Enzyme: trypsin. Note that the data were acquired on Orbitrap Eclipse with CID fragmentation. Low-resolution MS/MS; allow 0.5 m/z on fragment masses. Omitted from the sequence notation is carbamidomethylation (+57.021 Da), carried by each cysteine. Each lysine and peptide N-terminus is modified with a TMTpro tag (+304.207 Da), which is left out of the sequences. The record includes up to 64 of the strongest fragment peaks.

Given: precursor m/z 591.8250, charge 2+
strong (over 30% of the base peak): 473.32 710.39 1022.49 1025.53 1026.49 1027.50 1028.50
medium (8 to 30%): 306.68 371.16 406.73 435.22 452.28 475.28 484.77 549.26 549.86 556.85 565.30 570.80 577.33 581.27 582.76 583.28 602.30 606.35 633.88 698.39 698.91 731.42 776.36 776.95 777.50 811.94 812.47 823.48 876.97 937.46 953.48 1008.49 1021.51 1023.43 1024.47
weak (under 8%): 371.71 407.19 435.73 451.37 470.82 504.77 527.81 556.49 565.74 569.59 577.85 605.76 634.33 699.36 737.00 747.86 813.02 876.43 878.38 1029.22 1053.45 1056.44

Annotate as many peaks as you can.
y4 (473.32), y5 (602.30), y6 (731.42), b1 (452.28), b2 (581.27), b3 (710.39), b4 (823.48), b5 (937.46), b6 (1008.49), parent-H2O++ (582.76)

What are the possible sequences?
FEELNAR (confident)